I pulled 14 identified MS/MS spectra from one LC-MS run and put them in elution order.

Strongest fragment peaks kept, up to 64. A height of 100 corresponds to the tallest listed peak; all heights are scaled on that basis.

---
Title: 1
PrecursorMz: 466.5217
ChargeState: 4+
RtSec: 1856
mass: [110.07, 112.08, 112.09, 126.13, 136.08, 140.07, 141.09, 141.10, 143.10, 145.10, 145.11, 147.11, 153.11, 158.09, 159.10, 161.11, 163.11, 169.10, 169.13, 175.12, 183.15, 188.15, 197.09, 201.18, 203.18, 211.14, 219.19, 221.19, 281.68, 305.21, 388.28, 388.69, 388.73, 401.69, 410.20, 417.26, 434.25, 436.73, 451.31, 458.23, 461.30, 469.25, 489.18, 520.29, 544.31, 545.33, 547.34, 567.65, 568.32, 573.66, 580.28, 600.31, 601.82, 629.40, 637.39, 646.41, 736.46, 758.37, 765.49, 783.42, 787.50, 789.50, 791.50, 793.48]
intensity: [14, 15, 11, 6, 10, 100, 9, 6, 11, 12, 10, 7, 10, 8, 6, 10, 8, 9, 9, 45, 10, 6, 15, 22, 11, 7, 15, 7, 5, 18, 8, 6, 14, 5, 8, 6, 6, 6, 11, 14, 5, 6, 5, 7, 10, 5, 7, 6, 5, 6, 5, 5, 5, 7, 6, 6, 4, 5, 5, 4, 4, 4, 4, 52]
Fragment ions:
175.12,y1
469.25,y3
544.31,y6++
601.82,y7++
281.68,b2++
388.73,b4++
158.09,y1-NH3
580.28,y4-H2O
545.33,b2-NH3
112.09,R-NH3 immonium
305.21,tag ion
Suggested sequence: (+304.21)-TRVDGK(+304.21)EFFR
Estimated probability: 0.90
Elemental formula: C70[13C]14H135N23[15N]2O22
Calculated monoisotopic mass: 1862.0624 Da
Precursor mass error: -2.5 ppm
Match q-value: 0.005
Precursor neutral mass: 1862.058 Da

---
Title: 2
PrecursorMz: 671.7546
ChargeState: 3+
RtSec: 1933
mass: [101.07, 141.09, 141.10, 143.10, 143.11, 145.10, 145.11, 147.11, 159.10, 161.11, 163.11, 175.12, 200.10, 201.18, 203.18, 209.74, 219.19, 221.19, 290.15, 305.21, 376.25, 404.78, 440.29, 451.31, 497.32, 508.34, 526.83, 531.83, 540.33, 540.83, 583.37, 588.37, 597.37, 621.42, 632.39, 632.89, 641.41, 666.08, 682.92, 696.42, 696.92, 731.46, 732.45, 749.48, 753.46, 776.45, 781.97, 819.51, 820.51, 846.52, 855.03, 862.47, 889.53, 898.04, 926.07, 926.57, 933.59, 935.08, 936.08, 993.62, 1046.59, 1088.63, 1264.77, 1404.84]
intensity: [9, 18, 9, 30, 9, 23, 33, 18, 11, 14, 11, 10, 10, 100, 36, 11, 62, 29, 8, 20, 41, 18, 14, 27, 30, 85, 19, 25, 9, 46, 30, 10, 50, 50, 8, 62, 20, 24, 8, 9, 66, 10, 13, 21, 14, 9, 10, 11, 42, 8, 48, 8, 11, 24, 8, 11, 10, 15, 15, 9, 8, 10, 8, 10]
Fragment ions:
451.31,y1
508.34,y2
621.42,y3
749.48,y4
820.51,y5
933.59,y6
819.51,y10++
376.25,b1
404.78,b2++
440.29,b3++
993.62,b4
497.32,b4++
540.83,b5++
597.37,b6++
1264.77,b7
632.89,b7++
696.92,b8++
753.46,b9++
781.97,b10++
731.46,y4-H2O
732.45,y4-NH3
531.83,b5-H2O++
588.37,b6-H2O++
666.08,precursor-NH3+++
200.10,internal AQ
101.07,Q immonium
305.21,tag ion
Suggested sequence: (+304.21)-AK(+304.21)ANSLAQLGK(+304.21)
Estimated probability: 0.99
Elemental formula: C68[13C]21H157N24[15N]3O24
Calculated monoisotopic mass: 2012.2510 Da
Precursor mass error: -4.5 ppm
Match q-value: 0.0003
Precursor neutral mass: 2012.242 Da

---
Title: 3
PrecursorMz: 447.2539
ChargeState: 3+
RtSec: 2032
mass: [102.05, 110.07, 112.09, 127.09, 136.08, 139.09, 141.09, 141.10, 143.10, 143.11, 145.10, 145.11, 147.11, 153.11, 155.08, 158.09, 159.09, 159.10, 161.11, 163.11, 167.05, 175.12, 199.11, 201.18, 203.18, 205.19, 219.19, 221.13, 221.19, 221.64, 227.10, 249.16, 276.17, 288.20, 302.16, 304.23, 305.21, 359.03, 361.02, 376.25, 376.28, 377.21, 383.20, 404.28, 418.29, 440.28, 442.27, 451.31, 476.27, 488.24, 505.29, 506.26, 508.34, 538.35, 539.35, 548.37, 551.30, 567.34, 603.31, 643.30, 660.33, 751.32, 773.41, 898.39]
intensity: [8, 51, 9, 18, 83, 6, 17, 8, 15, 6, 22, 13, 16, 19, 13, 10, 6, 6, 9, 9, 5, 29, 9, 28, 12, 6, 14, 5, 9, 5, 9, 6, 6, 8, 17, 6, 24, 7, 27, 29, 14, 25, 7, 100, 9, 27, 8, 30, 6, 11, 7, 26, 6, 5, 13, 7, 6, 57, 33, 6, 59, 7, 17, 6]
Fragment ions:
175.12,y1
276.17,y2
377.21,y3
506.26,y4
603.31,y5
302.16,y5++
660.33,y6
773.41,y7
404.28,b1
567.34,b2
158.09,y1-NH3
488.24,y4-H2O
643.30,y6-NH3
376.28,a1
539.35,a2
127.09,internal GP-CO
155.08,internal GP
199.11,internal PE-CO
227.10,internal PE
102.05,E immonium
112.09,R-NH3 immonium
136.08,Y immonium
Suggested sequence: (+304.21)-VYLGPETTR
Estimated probability: 0.99
Elemental formula: C53[13C]7H98N15[15N]O18
Calculated monoisotopic mass: 1338.7450 Da
Precursor mass error: -3.8 ppm
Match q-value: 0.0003
Precursor neutral mass: 1338.740 Da

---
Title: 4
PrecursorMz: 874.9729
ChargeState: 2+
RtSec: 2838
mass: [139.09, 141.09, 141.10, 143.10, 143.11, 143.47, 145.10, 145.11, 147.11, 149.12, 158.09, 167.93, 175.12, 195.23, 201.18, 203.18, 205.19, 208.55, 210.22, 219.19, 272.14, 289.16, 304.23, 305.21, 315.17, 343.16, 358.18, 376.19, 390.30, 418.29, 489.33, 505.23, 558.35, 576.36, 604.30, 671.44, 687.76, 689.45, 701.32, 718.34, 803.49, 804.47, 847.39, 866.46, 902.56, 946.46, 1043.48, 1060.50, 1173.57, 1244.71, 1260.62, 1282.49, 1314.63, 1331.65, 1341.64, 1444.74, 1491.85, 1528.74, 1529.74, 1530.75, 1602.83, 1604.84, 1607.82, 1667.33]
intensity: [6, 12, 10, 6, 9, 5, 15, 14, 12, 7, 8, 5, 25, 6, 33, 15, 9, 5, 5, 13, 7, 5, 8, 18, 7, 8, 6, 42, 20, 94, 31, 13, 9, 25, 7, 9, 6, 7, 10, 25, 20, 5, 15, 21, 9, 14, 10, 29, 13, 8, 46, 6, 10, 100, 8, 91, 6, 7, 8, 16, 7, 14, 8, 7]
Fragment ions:
175.12,y1
289.16,y2
376.19,y3
505.23,y4
604.30,y5
718.34,y6
847.39,y7
946.46,y8
1060.50,y9
1173.57,y10
1260.62,y11
1331.65,y12
418.29,b1
489.33,b2
576.36,b3
689.45,b4
803.49,b5
902.56,b6
1244.71,b9
158.09,y1-NH3
272.14,y2-NH3
358.18,y3-H2O
701.32,y6-NH3
1043.48,y9-NH3
1314.63,y12-NH3
558.35,b3-H2O
671.44,b4-H2O
390.30,a1
866.46,precursor-NH3++
315.17,internal SIN
343.16,internal NVE
305.21,tag ion
Suggested sequence: (+304.21)-LASINVENVESNR
Estimated probability: 0.99
Elemental formula: C66[13C]7H125N22[15N]O26
Calculated monoisotopic mass: 1747.9371 Da
Precursor mass error: -3.4 ppm
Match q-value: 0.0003
Precursor neutral mass: 1747.931 Da

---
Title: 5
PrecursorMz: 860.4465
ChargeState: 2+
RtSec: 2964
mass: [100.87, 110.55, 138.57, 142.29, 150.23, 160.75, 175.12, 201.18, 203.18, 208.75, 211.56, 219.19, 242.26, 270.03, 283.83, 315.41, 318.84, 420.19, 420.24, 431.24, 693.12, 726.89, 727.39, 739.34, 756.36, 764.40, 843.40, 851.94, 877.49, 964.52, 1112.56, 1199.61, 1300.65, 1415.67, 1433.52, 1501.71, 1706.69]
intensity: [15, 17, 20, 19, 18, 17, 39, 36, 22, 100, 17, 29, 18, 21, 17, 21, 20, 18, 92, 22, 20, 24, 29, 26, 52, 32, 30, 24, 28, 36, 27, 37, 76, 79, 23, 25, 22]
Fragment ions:
175.12,y1
756.36,y6
843.40,y7
1112.56,y10
1199.61,y11
1300.65,y12
420.24,b1
764.40,b5
877.49,b6
964.52,b7
739.34,y6-NH3
851.94,precursor-NH3++
Suggested sequence: (+304.21)-DTSGVLSPYSFSR
Estimated probability: 0.99
Elemental formula: C69[13C]7H118N19[15N]O25
Calculated monoisotopic mass: 1718.8782 Da
Precursor mass error: +0.1 ppm
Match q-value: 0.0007
Precursor neutral mass: 1718.878 Da

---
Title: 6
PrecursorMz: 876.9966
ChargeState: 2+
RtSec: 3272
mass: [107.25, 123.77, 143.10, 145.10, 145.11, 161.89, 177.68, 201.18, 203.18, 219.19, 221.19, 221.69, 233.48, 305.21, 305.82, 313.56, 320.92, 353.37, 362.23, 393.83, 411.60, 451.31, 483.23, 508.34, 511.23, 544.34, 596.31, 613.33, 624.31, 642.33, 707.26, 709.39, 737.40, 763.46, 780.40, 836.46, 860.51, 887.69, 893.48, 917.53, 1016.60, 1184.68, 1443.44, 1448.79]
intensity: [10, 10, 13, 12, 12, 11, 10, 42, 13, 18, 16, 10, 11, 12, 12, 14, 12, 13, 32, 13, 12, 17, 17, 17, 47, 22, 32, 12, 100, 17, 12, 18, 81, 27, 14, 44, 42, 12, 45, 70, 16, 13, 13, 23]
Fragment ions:
451.31,y1
508.34,y2
763.46,y5
860.51,y6
917.53,y7
1016.60,y8
362.23,b1
511.23,b2
624.31,b3
737.40,b4
836.46,b5
893.48,b6
483.23,a2
596.31,a3
709.39,a4
305.21,tag ion
Suggested sequence: (+304.21)-GC(+45.99)LLVGPPGTGK(+304.21)
Estimated probability: 0.99
Elemental formula: C63[13C]14H133N19[15N]2O20S2
Calculated monoisotopic mass: 1751.9888 Da
Precursor mass error: -5.8 ppm
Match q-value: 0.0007
Precursor neutral mass: 1751.979 Da

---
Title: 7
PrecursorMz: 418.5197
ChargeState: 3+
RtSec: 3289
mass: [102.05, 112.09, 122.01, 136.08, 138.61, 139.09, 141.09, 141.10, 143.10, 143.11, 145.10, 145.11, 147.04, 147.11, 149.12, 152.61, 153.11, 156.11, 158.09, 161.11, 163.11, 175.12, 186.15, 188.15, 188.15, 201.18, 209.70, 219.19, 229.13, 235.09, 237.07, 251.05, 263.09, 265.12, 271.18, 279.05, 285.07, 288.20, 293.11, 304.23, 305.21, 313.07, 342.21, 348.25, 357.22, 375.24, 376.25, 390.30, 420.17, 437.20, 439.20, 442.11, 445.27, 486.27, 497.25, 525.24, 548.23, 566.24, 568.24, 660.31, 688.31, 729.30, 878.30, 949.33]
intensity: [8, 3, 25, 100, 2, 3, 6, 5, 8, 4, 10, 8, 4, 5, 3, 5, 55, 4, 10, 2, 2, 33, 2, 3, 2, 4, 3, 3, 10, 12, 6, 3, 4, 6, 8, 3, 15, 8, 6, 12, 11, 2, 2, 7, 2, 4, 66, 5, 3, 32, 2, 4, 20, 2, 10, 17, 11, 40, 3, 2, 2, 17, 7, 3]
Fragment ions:
175.12,y1
288.20,y2
437.20,y3
566.24,y4
729.30,y5
878.30,y6
376.25,b1
525.24,b2
688.31,b3
158.09,y1-NH3
271.18,y2-NH3
420.17,y3-NH3
548.23,y4-H2O
348.25,a1
497.25,a2
660.31,a3
235.09,internal C(+45.99)L-CO
251.05,internal EC(+45.99)-CO
263.09,internal C(+45.99)L
265.12,internal YE-CO
279.05,internal EC(+45.99)
285.07,internal C(+45.99)Y-CO
293.11,internal YE
313.07,internal C(+45.99)Y
442.11,internal C(+45.99)YE
102.05,E immonium
112.09,R-NH3 immonium
136.08,Y immonium
305.21,tag ion
Suggested sequence: (+304.21)-AC(+45.99)YEC(+45.99)LR
Estimated probability: 0.99
Elemental formula: C44[13C]7H84N13[15N]O14S4
Calculated monoisotopic mass: 1252.5379 Da
Precursor mass error: -0.5 ppm
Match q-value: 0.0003
Precursor neutral mass: 1252.537 Da

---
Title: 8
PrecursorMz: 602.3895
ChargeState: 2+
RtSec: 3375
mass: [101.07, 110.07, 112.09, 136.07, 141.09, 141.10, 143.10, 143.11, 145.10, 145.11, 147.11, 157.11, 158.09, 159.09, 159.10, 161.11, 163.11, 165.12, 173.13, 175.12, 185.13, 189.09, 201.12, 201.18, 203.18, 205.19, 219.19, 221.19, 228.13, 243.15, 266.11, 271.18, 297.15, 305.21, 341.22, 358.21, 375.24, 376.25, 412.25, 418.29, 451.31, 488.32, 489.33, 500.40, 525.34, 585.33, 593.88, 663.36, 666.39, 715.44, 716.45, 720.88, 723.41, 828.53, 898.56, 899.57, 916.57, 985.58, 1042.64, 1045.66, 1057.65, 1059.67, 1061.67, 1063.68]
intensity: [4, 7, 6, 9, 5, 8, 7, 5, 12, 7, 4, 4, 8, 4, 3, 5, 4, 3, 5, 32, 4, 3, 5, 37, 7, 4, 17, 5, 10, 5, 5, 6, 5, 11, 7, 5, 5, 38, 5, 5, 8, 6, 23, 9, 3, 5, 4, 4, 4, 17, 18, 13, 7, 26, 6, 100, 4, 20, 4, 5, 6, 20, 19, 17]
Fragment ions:
175.12,y1
375.24,y3
488.32,y4
715.44,y6
828.53,y7
376.25,b1
489.33,b2
716.45,b4
916.57,b6
157.11,y1-H2O
158.09,y1-NH3
271.18,y2-NH3
358.21,y3-NH3
585.33,y5-NH3
898.56,b6-H2O
593.88,precursor-NH3++
173.13,internal LS-CO
201.12,internal LS
228.13,internal LN
341.22,internal ILN
112.09,R-NH3 immonium
305.21,tag ion
Suggested sequence: (+304.21)-AILNLSLR
Estimated probability: 0.99
Elemental formula: C47[13C]7H98N15[15N]O14
Calculated monoisotopic mass: 1202.7654 Da
Precursor mass error: -0.8 ppm
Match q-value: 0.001
Precursor neutral mass: 1202.764 Da

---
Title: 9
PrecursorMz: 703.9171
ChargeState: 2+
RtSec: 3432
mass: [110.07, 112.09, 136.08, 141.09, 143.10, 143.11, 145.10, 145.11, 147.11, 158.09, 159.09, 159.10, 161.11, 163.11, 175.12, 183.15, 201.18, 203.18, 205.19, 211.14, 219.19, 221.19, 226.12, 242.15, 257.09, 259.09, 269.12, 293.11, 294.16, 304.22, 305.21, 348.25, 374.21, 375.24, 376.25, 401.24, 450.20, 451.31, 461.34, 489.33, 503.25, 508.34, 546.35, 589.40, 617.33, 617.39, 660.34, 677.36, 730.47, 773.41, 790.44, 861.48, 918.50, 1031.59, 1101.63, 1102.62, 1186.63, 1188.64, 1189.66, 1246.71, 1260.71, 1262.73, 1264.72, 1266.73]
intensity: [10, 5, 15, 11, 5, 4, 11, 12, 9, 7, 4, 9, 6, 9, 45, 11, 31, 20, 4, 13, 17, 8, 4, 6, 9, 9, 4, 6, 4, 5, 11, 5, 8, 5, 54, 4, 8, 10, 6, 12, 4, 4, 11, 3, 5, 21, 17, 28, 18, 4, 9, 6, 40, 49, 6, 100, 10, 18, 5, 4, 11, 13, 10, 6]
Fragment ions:
175.12,y1
677.36,y5
790.44,y6
861.48,y7
918.50,y8
1031.59,y9
376.25,b1
489.33,b2
546.35,b3
617.39,b4
730.47,b5
158.09,y1-NH3
450.20,y3-NH3
660.34,y5-NH3
773.41,y6-NH3
348.25,a1
461.34,a2
589.40,a4
183.15,internal LP-CO
211.14,internal LP
242.15,internal LGA
293.11,internal YE
374.21,internal PLY
503.25,internal PLYE
112.09,R-NH3 immonium
136.08,Y immonium
Suggested sequence: (+304.21)-ALGALPLYER
Estimated probability: 0.99
Elemental formula: C58[13C]7H107N16[15N]O17
Calculated monoisotopic mass: 1405.8236 Da
Precursor mass error: -2.8 ppm
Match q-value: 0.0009
Organism: Triticum aestivum
Precursor neutral mass: 1405.820 Da

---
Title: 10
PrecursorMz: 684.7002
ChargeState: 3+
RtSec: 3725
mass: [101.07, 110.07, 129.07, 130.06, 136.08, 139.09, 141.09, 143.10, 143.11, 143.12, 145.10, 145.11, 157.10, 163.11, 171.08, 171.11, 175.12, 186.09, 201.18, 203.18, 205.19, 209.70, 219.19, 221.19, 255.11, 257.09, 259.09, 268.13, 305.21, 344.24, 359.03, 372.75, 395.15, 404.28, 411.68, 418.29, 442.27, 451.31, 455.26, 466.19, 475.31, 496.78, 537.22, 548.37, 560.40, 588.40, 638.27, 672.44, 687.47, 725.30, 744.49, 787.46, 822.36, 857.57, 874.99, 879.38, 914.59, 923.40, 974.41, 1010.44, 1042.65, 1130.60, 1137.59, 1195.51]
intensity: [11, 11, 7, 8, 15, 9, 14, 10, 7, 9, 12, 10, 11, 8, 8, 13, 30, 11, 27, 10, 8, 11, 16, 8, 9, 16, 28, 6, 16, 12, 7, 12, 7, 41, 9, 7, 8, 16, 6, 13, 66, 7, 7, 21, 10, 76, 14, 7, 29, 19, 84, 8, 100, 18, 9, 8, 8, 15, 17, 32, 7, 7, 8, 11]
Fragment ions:
175.12,y1
395.15,y3
466.19,y4
537.22,y5
638.27,y6
725.30,y7
822.36,y8
411.68,y8++
923.40,y9
1010.44,y10
1195.51,y12
404.28,b1
475.31,b2
588.40,b3
687.47,b4
744.49,b5
857.57,b6
914.59,b7
1042.65,b8
560.40,a3
143.12,internal GL-CO
157.10,internal VG
171.11,internal GL
186.09,internal GQ
101.07,Q immonium
Suggested sequence: (+304.21)-VALVGLGQSTPSTAAAC(+45.99)R
Estimated probability: 0.99
Elemental formula: C79[13C]7H150N25[15N]O27S2
Calculated monoisotopic mass: 2051.0810 Da
Precursor mass error: -1.1 ppm
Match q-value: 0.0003
Organism: Triticum aestivum
Precursor neutral mass: 2051.079 Da

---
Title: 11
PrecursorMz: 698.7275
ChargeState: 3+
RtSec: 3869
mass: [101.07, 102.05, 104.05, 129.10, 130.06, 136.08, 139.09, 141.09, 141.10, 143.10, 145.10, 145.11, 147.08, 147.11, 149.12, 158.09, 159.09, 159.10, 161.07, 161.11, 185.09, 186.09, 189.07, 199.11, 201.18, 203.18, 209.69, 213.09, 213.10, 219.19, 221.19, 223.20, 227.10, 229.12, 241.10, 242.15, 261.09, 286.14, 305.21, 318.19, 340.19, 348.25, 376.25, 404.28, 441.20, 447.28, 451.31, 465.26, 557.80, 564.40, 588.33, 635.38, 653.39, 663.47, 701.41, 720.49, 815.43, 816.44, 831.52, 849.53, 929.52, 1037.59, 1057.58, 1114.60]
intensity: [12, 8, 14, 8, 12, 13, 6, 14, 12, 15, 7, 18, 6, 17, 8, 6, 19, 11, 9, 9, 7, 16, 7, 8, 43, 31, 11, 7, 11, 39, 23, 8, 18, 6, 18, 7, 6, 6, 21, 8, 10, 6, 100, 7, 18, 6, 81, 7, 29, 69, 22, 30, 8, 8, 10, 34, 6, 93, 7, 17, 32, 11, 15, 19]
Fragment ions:
451.31,y1
564.40,y2
663.47,y3
720.49,y4
849.53,y5
1037.59,y7
376.25,b1
588.33,b3
701.41,b4
816.44,b5
929.52,b6
1057.58,b7
1114.60,b8
831.52,y5-H2O
348.25,a1
158.09,internal QG-CO
161.07,internal GM-CO
185.09,internal PD-CO
186.09,internal QG
189.07,internal GM
213.09,internal PD
229.12,internal DL
242.15,internal IQ
261.09,internal ME
286.14,internal EGV
441.20,internal PDLD
101.07,Q immonium
102.05,E immonium
104.05,M immonium
305.21,tag ion
Suggested sequence: (+304.21)-APDLDIQGMEGVIK(+304.21)
Estimated probability: 0.99
Elemental formula: C78[13C]14H156N22[15N]2O28S
Calculated monoisotopic mass: 2093.1652 Da
Precursor mass error: -2.2 ppm
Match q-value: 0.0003
Precursor neutral mass: 2093.161 Da

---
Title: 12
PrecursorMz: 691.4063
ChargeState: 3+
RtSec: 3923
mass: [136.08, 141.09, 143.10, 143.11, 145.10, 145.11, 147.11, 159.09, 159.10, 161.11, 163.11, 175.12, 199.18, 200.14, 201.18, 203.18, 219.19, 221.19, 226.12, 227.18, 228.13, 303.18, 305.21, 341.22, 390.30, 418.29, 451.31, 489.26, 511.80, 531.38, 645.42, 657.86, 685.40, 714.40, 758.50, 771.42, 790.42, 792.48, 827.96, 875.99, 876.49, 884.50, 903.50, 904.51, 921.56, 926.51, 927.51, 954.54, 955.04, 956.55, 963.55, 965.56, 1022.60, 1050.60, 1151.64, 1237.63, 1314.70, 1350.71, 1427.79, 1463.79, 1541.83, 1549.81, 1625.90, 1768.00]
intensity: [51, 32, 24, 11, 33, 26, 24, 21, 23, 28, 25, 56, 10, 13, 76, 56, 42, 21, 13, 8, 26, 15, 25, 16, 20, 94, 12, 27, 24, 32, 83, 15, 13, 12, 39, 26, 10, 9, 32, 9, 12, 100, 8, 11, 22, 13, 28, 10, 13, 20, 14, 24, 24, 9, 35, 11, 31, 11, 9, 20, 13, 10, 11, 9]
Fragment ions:
175.12,y1
303.18,y2
489.26,y3
1022.60,y5
511.80,y5++
1314.70,y7
657.86,y7++
1427.79,y8
714.40,y8++
1541.83,y9
771.42,y9++
827.96,y10++
418.29,b1
531.38,b2
645.42,b3
758.50,b4
921.56,b5
1050.60,b6
1151.64,b7
792.48,b8++
390.30,a1
685.40,precursor-H2O+++
200.14,internal LN-CO
228.13,internal LN
341.22,internal LNL
136.08,Y immonium
159.09,W immonium
305.21,tag ion
Suggested sequence: (+304.21)-LLNLYETK(+304.21)WQR
Estimated probability: 0.99
Elemental formula: C82[13C]14H154N24[15N]2O24
Calculated monoisotopic mass: 2071.2040 Da
Precursor mass error: -3.3 ppm
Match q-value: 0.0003
Precursor neutral mass: 2071.197 Da

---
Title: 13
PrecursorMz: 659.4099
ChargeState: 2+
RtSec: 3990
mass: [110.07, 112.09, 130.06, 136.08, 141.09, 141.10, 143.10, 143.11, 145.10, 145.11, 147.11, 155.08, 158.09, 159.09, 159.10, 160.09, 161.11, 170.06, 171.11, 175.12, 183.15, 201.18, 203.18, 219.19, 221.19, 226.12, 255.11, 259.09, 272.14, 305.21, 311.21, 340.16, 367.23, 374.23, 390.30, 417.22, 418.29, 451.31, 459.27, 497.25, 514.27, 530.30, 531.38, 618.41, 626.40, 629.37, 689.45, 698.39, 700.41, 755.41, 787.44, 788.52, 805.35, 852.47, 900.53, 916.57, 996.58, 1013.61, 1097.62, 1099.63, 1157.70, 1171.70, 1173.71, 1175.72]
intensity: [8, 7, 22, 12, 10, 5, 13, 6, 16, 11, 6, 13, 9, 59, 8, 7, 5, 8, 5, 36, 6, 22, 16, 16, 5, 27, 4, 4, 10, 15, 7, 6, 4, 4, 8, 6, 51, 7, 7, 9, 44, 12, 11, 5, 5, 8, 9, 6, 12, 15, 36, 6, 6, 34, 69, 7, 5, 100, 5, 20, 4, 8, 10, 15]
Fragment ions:
175.12,y1
459.27,y4
530.30,y5
629.37,y6
700.41,y7
787.44,y8
900.53,y9
418.29,b1
531.38,b2
618.41,b3
689.45,b4
788.52,b5
916.57,b7
158.09,y1-NH3
272.14,y2-NH3
390.30,a1
112.09,R-NH3 immonium
305.21,tag ion
Suggested sequence: (+304.21)-LLSAVAGLNR
Estimated probability: 0.99
Elemental formula: C51[13C]7H104N17[15N]O16
Calculated monoisotopic mass: 1316.8083 Da
Precursor mass error: -2.3 ppm
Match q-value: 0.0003
Precursor neutral mass: 1316.805 Da

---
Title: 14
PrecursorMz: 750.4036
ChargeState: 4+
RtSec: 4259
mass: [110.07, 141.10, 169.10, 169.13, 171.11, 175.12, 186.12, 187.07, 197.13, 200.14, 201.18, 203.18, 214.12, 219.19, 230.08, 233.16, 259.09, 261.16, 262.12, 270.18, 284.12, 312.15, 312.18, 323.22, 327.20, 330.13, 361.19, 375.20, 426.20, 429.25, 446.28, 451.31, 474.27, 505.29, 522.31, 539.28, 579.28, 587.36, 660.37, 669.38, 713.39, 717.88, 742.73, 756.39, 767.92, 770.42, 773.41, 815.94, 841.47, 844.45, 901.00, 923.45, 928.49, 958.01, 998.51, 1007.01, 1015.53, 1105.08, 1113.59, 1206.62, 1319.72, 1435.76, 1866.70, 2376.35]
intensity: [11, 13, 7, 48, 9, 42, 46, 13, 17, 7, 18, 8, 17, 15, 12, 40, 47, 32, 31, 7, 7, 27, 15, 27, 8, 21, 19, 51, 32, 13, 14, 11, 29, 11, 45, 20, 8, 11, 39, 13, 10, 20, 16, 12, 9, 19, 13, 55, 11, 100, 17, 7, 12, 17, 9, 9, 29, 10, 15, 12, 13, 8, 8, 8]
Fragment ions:
175.12,y1
312.18,y2
522.31,y4
669.38,y5
770.42,y6
841.47,y7
928.49,y8
1015.53,y9
505.29,y4-NH3
998.51,y9-NH3
110.07,H immonium
Suggested sequence: (+304.21)-IFNVLGEPVDNLGPVDSSATFPIHR
Estimated probability: 0.90
Elemental formula: C129[13C]7H212N35[15N]O40
Calculated monoisotopic mass: 2997.5867 Da
Precursor mass error: -0.5 ppm
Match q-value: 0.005
Precursor neutral mass: 2997.585 Da

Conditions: This sample is of Triticum aestivum origin. Near-isogenic wheat lines differing at the drought tolerance QTL qDSI.4B.1 on chromosome 4BS (tolerant versus susceptible isolines) were grown under well-watered or drought stress conditions, and flag leaves were sampled 7 days after anthesis. Leaf proteomes were compared by iTRAQ 8-plex labelling to find proteins behind the tolerance, with three biological replicates. Sample conditions: strain: near-isogenic line pair qDSI.4B.1-8; material: flag leaf; time: 7 days after anthesis; fraction: 8. The digest was prepared with trypsin. Instrument = Q Exactive HF.